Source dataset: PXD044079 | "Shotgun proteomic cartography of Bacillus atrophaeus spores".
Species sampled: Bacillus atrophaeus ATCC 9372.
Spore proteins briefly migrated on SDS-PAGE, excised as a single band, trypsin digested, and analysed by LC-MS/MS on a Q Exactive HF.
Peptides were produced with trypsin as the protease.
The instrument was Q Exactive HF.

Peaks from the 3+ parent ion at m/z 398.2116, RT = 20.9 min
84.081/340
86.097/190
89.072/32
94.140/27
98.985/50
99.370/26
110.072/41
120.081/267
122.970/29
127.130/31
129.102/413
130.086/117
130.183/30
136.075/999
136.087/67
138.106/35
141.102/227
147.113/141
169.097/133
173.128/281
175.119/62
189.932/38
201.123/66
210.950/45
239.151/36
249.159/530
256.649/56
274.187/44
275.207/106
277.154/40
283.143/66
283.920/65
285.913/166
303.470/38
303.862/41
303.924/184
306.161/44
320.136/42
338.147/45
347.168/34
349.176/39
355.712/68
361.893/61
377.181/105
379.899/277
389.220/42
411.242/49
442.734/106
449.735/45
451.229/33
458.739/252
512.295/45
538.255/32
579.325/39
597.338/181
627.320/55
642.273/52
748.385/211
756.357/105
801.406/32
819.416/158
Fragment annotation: {"84.081": "immonium K-NH3", "86.097": "immonium L/I", "129.102": "y1-H2O", "130.086": "y1-NH3", "136.075": "immonium Y", "138.106": "y2++", "147.113": "y1", "249.159": "a2", "275.207": "y2", "277.154": "b2", "306.161": "y8+++", "449.735": "y8-H2O++", "458.739": "y8++", "642.273": "PATEQD internal", "748.385": "y6", "801.406": "y7-H2O", "819.416": "y7"}
Proposed peptide: YLPATEQDKK - very high
Mods: none
Molecular formula: C53H85N13O18
Theoretical neutral mass: 1191.6136 Da
Bonds covered: 5 of 9
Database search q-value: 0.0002
Measured neutral mass: 1191.613 Da